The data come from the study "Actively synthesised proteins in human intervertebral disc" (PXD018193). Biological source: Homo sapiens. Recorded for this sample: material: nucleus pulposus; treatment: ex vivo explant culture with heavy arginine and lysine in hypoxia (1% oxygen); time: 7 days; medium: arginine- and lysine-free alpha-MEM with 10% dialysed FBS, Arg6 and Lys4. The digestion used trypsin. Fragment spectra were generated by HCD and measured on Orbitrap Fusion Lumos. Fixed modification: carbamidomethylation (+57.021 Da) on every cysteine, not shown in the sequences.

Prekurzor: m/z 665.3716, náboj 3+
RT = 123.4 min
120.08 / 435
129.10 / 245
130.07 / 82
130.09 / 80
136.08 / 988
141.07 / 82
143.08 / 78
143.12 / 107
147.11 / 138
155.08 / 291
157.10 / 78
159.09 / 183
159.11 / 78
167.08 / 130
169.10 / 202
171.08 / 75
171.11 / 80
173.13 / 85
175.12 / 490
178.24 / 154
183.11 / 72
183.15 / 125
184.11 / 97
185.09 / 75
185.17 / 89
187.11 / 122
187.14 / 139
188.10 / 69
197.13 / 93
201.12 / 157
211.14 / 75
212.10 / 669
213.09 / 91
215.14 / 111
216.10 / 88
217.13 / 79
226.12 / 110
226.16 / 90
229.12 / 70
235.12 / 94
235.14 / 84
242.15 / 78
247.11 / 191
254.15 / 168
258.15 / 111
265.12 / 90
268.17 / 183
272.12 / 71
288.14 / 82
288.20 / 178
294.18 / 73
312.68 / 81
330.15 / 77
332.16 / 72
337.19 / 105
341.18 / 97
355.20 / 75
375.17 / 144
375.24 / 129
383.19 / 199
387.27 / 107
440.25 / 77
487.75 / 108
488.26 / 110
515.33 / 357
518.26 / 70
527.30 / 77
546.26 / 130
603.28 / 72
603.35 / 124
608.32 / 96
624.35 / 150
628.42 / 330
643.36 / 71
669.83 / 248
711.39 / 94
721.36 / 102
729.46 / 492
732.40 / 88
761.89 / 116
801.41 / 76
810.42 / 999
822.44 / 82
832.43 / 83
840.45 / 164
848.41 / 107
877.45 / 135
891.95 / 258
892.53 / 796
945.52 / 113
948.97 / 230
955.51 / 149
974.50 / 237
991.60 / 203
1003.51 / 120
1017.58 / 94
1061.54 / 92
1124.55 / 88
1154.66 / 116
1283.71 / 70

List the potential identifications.
VSGLTPGVEYVYTIQVLR
Confidence in the match: 99%

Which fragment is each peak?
{"imm(Y)": 136.08, "a2": 159.11, "b2-H2O": 169.10, "y1": 175.12, "b2": 187.11, "b3-H2O": 226.12, "int(PGV)": 254.15, "int(SGL)": 258.15, "y2": 288.20, "int(TPGV)": 355.20, "int(PGVE)": 383.19, "y3": 387.27, "b5-H2O": 440.25, "y4": 515.33, "int(PGVEY)": 546.26, "y5": 628.42, "y6": 729.46, "b9-H2O": 822.44, "b9": 840.45, "y7": 892.53, "y8": 991.60, "b10": 1003.51, "y9": 1154.66, "y10": 1283.71}

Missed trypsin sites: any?
None were missed.

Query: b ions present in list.
b2, b9 and b10.

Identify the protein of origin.
Fibronectin (FN1, P02751), residues 1140 to 1157.

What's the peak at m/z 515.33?
The peak at m/z 515.33 is the ion y4, which here means the last 4 residues (QVLR), charge 1+.